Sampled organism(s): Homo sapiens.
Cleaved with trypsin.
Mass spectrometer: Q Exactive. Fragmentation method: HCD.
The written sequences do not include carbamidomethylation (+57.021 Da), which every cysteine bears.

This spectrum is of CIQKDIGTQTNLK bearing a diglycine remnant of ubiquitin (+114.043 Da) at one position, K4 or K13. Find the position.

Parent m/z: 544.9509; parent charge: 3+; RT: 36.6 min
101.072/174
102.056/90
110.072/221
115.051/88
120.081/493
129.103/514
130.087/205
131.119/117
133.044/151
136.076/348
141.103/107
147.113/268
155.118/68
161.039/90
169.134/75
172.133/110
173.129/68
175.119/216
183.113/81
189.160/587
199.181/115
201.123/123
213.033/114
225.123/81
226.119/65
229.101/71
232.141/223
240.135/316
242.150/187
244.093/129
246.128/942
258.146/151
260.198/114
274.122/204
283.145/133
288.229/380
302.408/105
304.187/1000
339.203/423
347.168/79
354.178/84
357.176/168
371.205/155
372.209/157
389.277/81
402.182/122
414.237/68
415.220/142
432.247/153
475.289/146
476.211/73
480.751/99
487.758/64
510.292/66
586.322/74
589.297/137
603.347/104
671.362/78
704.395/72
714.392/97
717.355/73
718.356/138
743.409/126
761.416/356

With the modification on K4 there is a fit to y(1) at 147.113, y(4) at 475.289 and y(7) at 761.416; with it on K13 there is not. The site turns out to be K4: CIQK[GG]DIGTQTNLK.

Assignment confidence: confident
What each peak is: 147.113 y(1); 260.198 y(2); 475.289 y(4); 603.347 y(5); 704.395 y(6); 761.416 y(7); 274.122 b(2); 402.182 b(3); 129.103 y(1)-H2O; 130.087 y(1)-NH3; 586.322 y(5)-NH3; 743.409 y(7)-H2O; 372.209 y(7)-H2O++; 671.362 y(11)-H2O++; 133.044 a(1); 246.128 a(2); 101.072 imm(Q)